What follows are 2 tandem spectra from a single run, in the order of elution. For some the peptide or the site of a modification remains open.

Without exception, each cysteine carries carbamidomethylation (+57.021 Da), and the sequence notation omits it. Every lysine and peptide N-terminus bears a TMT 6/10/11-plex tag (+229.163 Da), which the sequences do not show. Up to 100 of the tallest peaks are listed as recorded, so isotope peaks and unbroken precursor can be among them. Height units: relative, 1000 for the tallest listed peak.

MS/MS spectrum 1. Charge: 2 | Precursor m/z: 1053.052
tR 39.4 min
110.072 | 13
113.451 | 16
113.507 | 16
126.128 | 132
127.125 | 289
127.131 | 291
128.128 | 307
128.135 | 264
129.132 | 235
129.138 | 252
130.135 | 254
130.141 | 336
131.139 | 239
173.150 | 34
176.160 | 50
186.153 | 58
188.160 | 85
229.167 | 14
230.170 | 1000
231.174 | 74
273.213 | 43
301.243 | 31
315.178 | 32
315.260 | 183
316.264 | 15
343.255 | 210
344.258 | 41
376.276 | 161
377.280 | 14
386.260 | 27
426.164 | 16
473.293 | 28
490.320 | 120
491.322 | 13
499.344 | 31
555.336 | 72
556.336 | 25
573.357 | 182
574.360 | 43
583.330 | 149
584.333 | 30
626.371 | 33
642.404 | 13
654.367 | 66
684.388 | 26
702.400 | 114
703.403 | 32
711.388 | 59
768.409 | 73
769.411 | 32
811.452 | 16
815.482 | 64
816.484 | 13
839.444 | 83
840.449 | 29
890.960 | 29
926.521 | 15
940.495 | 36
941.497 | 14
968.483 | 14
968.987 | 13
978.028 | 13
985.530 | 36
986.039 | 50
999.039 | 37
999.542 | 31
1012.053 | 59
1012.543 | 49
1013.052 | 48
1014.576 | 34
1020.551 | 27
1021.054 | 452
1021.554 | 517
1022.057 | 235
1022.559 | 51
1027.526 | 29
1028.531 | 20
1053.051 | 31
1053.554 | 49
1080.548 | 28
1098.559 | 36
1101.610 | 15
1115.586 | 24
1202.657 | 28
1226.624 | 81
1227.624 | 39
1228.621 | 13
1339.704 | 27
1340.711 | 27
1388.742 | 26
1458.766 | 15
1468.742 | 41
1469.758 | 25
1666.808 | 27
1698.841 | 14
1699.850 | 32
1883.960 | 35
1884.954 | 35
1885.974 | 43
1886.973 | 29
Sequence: LE[Dehydrated]EAGGATSAQIEM[Oxidation]NK
Posterior probability: 45%
Also possible: LEE[Dehydrated]AGGATSAQIEM[Oxidation]NK - 45%
Neutral mass: 2104.089 Da
Interpreted peaks, taking the likeliest candidate: cleaved tag 230.170, p-CH4SO++ 13C 1021.554, p-CH4SO++ 1021.054, reporter ion 130.141, reporter ion 128.128, reporter ion 127.131, reporter ion 127.125, reporter ion 128.135, reporter ion 130.135, reporter ion 129.138, reporter ion 131.139, p-CH4SO++ 13C2 1022.057, reporter ion 129.132, b_1 343.255, a_1 315.260, y_3-CH4SO 573.357, y_1 376.276, b_3 583.330, reporter ion 126.128, y_2 490.320, y_4-CH4SO 702.400, b_7 839.444, b_11 1226.624, cleaved tag 13C 231.174, b_6 768.409, a_3 555.336, b_4 654.367, y_5-CH4SO 815.482, b_5 711.388, p-CH4SO++ 13C3 1022.559, p++ 13C 1053.554, y_3-CH4SO 13C 574.360, b_1 13C 344.258, b_13 1468.742, b_11 13C 1227.624, b_8 940.495, b_10 1098.559, y_7-CH4SO 1014.576, a_4 626.371, y_4-CH4SO 13C 703.403, b_6 13C 769.411, p++ 1053.051, b_3 13C 584.333, b_7 13C 840.449, b_9 1027.526, y_2-NH3 473.293, b_10-H2O 1080.548, y_9-CH4SO 1202.657, b_12 1339.704, b_12 13C 1340.711, a_3 13C 556.336, b_9 13C 1028.531, a_7 811.452, y_13-CH4SO 1458.766, a_1 13C 316.264, y_8-CH4SO 1101.610, b_8 13C 941.497, y_1 13C 377.280, y_15-CH4SO 1698.841, y_5-CH4SO 13C 816.484, b_11 13C2 1228.621, y_2 13C 491.322

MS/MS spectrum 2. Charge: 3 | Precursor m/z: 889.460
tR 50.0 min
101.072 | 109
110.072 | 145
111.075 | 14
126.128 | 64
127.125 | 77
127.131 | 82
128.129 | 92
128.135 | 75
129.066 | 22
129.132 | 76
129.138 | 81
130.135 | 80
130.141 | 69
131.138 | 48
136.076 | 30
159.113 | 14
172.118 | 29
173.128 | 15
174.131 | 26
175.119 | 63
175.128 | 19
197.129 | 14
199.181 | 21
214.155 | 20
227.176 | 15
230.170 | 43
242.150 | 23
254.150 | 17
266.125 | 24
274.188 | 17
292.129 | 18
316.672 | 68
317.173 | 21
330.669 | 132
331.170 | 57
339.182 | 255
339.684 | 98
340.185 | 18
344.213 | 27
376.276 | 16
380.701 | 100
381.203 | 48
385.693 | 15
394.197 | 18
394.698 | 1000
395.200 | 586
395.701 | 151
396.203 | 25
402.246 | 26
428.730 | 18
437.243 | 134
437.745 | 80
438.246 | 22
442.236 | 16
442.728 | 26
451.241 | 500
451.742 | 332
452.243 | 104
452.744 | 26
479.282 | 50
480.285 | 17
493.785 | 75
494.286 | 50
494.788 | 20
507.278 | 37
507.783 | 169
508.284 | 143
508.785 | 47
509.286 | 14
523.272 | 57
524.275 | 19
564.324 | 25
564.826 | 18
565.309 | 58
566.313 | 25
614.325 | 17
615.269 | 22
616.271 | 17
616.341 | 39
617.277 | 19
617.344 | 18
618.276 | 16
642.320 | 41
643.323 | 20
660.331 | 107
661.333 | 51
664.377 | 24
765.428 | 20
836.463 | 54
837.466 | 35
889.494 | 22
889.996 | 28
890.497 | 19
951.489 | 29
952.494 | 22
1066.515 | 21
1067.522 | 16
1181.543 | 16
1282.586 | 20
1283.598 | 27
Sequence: GGYH[Oxidation]QLIIASVTDDDATVYQVR
Posterior probability: 70%
Also possible: other - 30%
Neutral mass: 2665.358 Da
Interpreted peaks: b_5++ 394.698, b_5++ 13C 395.200, b_6++ 451.241, b_6++ 13C 451.742, b_7++ 507.783, b_5++ 13C2 395.701, H immonium 110.072, b_7++ 13C 508.284, b_4++ 330.669, Q immonium 101.072, b_4 660.331, b_6++ 13C2 452.243, reporter ion 128.129, reporter ion 127.131, reporter ion 129.138, reporter ion 130.135, reporter ion 127.125, reporter ion 129.132, reporter ion 128.135, reporter ion 130.141, reporter ion 126.128, y_1 175.119, y_4 565.309, b_4++ 13C 331.170, y_7 836.463, b_4 13C 661.333, a_3 479.282, reporter ion 131.138, b_7++ 13C2 508.785, cleaved tag 230.170, b_4-H2O 642.320, b_3 507.278, y_7 13C 837.466, Y immonium 136.076, y_8 951.489, b_2 344.213, y_11 13C 1283.598, b_6++ 13C3 452.744, y_3 402.246, b_6-NH3++ 442.728, b_8++ 564.324, b_5++ 13C3 396.203, y_4 13C 566.313, y_5 664.377, int QL 242.150, y_8 13C 952.494, y_9 1066.515, int LI-CO 199.181, y_6 765.428, b_4-H2O 13C 643.323, int QL-CO 214.155, y_11 1282.586, int YQ 292.129, b_8++ 13C 564.826, y_2 274.188, a_3 13C 480.285, b_6-H2O++ 442.236, y_9 13C 1067.522, y_10 1181.543, b_5-H2O++ 385.693, int LI 227.176, b_7++ 13C3 509.286, H immonium 13C 111.075

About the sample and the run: The sample derives from Mus musculus. Digestion was done with trypsin. Instrument = Q Exactive; fragmentation = HCD.